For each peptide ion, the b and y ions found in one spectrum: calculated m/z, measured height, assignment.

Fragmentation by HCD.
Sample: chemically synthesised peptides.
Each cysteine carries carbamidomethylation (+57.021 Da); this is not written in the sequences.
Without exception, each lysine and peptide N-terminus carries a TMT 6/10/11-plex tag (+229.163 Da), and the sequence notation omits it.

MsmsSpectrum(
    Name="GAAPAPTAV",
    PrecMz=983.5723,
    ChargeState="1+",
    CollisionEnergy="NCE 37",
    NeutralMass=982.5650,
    m_z=np.array([189.12,287.19,290.17,358.23,387.22,429.27,458.26,526.32,555.31,597.36,626.35,795.46,866.49]),
    I=np.array([20,150,40,660,290,1000,30,210,60,360,20,60,30]),
    annotation=["y(2)","b(1)","y(3)","b(2)","y(4)","b(3)","y(5)","b(4)","y(6)","b(5)","y(7)","b(7)","b(8)"]
)

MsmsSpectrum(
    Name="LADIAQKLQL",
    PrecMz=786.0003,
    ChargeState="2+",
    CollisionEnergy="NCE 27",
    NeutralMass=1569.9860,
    m_z=np.array([260.16,343.25,373.24,414.29,529.32,599.88,642.40,656.42,713.44,720.45,730.50,841.50,858.56,929.60,1042.68,1157.71,1228.75]),
    I=np.array([20,220,20,150,660,290,170,580,90,1000,70,80,80,130,300,80,100]),
    annotation=["y(2)","b(1)","y(3)","b(2)","b(3)","b(7)++","b(4)","b(8)++","b(5)","b(9)++","y(4)","b(6)","y(5)","y(6)","y(7)","y(8)","y(9)"]
)

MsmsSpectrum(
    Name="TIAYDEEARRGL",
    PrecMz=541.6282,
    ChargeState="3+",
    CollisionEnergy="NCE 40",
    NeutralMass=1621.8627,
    m_z=np.array([132.10,189.12,286.68,331.22,345.22,351.21,415.73,444.30,473.24,515.34,554.77,572.36,590.29,646.83,678.40,701.41,793.43,830.45,922.47,945.47,1051.51,1108.54,1179.58]),
    I=np.array([43,32,372,362,106,192,681,585,21,1000,32,43,149,85,128,21,489,32,85,21,32,21,21]),
    annotation=["y(1)","y(2)","y(5)++","b(1)","y(3)","y(6)++","y(7)++","b(2)","y(8)++","b(3)","y(9)++","y(5)","y(10)++","y(11)++","b(4)","y(6)","b(5)","y(7)","b(6)","y(8)","b(7)","y(9)","y(10)"]
)

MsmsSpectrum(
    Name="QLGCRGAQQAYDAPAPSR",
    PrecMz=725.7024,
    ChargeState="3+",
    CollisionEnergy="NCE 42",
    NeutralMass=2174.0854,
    m_z=np.array([175.12,262.15,358.23,359.20,422.74,430.24,471.31,486.77,527.29,528.33,550.80,598.33,614.82,650.34,688.36,713.36,731.87,744.37,789.39,824.91,852.90,873.43,876.42,908.95,909.44,947.46,972.52,1000.99,1075.52,1228.64,1331.63]),
    I=np.array([330,20,270,160,40,70,110,30,260,90,90,1000,190,170,60,100,60,20,680,140,20,50,70,20,60,100,20,30,30,20,50]),
    annotation=["y(1)","y(2)","b(1)","y(3)","b(5)++","y(4)","b(2)","b(7)++","y(5)","b(3)","b(8)++","y(6)","b(9)++","b(10)++","b(4)","y(7)","b(11)++","y(14)++","b(12)++","b(13)++","y(16)++","b(14)++","y(8)","b(15)++","y(17)++","y(9)","b(7)","b(17)++","y(10)","b(9)","y(13)"]
)

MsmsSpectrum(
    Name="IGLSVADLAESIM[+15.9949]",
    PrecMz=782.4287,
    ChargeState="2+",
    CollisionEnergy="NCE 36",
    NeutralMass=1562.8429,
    m_z=np.array([166.05,279.14,343.25,366.17,400.28,513.36,600.39,699.46,770.50,885.52,998.61,1069.65,1198.69,1285.72]),
    I=np.array([710,260,70,60,30,120,200,200,130,1000,250,190,110,50]),
    annotation=["y(1)","y(2)","b(1)","y(3)","b(2)","b(3)","b(4)","b(5)","b(6)","b(7)","b(8)","b(9)","b(10)","b(11)"]
)

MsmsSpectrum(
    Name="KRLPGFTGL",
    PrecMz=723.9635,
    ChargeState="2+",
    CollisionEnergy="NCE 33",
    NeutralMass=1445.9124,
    m_z=np.array([189.12,290.17,505.85,579.38,587.43,591.31,629.91,658.42,704.40,743.53,856.61,860.50]),
    I=np.array([170,220,380,670,260,740,1000,780,320,370,290,240]),
    annotation=["y(2)","y(3)","b(5)++","b(6)++","b(1)","y(6)","b(7)++","b(8)++","y(7)","b(2)","b(3)","y(8)"]
)

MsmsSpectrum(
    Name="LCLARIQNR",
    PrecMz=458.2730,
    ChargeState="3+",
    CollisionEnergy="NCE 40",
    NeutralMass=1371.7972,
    m_z=np.array([175.12,289.16,343.25,417.22,422.26,478.80,503.28,515.78,530.30,542.83,599.85,616.37,687.41,757.44]),
    I=np.array([1000,50,250,200,110,60,560,90,260,70,50,160,90,60]),
    annotation=["y(1)","y(2)","b(1)","y(3)","b(5)++","b(6)++","b(2)","y(8)++","y(4)","b(7)++","b(8)++","b(3)","b(4)","y(6)"]
)

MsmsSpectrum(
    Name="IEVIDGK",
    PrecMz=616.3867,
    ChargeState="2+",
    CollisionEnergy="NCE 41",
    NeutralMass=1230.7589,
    m_z=np.array([343.25,376.28,433.30,472.30,548.32,571.37,661.41,684.45,760.48,799.48,856.50,889.52]),
    I=np.array([300,80,1000,730,290,390,270,150,140,410,50,190]),
    annotation=["b(1)","y(1)","y(2)","b(2)","y(3)","b(3)","y(4)","b(4)","y(5)","b(5)","b(6)","y(6)"]
)

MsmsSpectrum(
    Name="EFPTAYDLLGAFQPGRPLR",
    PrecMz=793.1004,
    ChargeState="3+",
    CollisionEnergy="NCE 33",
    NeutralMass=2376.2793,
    m_z=np.array([175.12,359.21,506.28,662.90,775.42,936.51,1053.51]),
    I=np.array([250,250,250,1000,250,500,500]),
    annotation=["y(1)","b(1)","b(2)","y(12)++","b(5)","y(17)++","b(7)"]
)

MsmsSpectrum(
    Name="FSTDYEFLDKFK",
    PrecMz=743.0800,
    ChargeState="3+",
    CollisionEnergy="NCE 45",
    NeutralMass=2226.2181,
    m_z=np.array([376.28,377.24,440.80,464.27,523.34,554.86,565.32,628.39,680.35,774.45,843.41,880.60,972.45,995.63,1108.71,1119.52,1232.60,1255.78,1347.63]),
    I=np.array([460,320,210,250,310,20,90,30,1000,20,210,90,390,50,40,130,40,40,110]),
    annotation=["y(1)","b(1)","y(3)++","b(2)","y(2)","y(5)++","b(3)","y(6)++","b(4)","y(8)++","b(5)","y(3)","b(6)","y(4)","y(5)","b(7)","b(8)","y(6)","b(9)"]
)